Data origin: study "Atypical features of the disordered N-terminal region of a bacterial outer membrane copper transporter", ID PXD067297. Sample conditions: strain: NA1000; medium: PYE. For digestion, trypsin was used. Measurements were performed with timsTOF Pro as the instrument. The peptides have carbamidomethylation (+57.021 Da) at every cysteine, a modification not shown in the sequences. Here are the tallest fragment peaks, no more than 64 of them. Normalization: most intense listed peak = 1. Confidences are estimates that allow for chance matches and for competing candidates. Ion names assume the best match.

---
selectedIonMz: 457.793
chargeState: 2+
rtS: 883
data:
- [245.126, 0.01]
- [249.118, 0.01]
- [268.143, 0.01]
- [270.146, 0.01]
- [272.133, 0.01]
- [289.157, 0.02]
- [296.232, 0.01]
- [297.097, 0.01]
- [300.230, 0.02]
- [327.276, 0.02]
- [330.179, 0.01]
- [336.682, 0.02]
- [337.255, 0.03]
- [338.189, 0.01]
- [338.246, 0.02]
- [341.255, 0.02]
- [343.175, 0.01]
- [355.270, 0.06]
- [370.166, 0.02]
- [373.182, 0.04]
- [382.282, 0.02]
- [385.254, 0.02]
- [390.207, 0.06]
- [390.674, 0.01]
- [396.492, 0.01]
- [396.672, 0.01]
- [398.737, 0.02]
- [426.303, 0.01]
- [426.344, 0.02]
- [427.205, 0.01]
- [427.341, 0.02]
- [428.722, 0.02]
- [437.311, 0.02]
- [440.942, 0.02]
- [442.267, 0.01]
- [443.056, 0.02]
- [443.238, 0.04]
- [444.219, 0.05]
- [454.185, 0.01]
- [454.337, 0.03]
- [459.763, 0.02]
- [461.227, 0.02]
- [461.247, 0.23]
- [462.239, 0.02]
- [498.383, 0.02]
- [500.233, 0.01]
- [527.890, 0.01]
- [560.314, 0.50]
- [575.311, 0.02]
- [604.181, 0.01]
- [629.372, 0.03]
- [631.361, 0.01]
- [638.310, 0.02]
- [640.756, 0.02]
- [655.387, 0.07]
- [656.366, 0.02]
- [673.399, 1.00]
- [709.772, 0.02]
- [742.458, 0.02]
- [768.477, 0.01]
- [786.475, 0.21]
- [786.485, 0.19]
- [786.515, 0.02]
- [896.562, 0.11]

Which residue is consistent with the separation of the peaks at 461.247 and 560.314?
The residue mass of valine (V) is 99.068, which matches the gap of 99.067.

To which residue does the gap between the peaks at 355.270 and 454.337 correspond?
Observed difference: 99.067. Matching residue: valine (V). Residue mass: 99.068.

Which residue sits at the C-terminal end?
Residue: arginine (R).

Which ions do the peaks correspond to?
272.133 is y3-17, 289.157 is y3, 327.276 is a3, 337.255 is b3-18, 338.246 is b3-17, 355.270 is b3, 373.182 is y4-17, 390.207 is y4, 426.344 is a4, 437.311 is b4-17, 443.238 is y5-18, 444.219 is y5-17, 454.337 is b4, 461.247 is y5, 560.314 is y6, 655.387 is y7-18, 656.366 is y7-17, 673.399 is y7, 768.477 is y8-18, 786.485 is y8

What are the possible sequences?
1. KILVATGGR	0.99

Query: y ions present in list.
y3, y4, y5, y6, y7 and y8.

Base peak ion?
m/z 673.399 is due to y7, that is, the last 7 residues (LVATGGR), charge 1+.

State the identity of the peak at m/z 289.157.
The peak at m/z 289.157 is y3: the last 3 residues (GGR), charge 1+.

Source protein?
Glutathione reductase (CCNA_02387, A0A0H3C9N8), residues 141 to 149.